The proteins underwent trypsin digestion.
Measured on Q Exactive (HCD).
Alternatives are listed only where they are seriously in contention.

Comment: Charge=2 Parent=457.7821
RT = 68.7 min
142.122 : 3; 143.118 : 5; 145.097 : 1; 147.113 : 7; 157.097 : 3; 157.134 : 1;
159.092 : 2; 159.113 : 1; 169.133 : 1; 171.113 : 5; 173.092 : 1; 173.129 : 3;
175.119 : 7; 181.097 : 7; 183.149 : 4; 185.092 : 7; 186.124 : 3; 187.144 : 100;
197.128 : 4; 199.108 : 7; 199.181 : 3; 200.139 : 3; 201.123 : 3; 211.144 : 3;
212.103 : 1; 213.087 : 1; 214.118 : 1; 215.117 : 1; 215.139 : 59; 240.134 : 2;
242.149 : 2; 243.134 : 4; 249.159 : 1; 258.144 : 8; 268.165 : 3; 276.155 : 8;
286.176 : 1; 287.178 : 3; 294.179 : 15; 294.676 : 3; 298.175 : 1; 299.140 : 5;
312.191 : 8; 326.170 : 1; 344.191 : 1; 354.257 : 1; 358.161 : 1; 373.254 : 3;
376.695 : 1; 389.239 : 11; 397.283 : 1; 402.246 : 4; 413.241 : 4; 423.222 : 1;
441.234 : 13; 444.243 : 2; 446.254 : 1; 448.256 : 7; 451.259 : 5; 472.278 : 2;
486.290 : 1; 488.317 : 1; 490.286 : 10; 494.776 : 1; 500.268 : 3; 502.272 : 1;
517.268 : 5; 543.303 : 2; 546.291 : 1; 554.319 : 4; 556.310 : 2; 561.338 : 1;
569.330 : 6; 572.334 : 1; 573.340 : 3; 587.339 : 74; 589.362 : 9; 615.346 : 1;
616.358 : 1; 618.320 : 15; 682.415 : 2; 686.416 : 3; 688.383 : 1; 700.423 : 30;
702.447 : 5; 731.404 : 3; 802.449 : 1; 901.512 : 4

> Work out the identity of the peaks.
y1: 147.113
internal PT-28: 171.113
internal PT-18: 181.097
internal IP-28: 183.149
a2: 187.144
b2-18: 197.128
internal PT: 199.108
internal IP: 211.144
b2: 215.139
internal LE: 243.134
y2-18: 258.144
y2: 276.155
internal IPT-18: 294.179
internal IPT: 312.191
y3: 389.239
internal PTLE: 441.234
y4-18: 472.278
y4: 490.286
y5-18: 569.330
y5: 587.339
y6-18: 682.415
y6: 700.423

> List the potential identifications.
TLIPTLEK
How sure: near certain

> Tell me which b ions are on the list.
b2.

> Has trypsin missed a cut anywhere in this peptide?
Zero.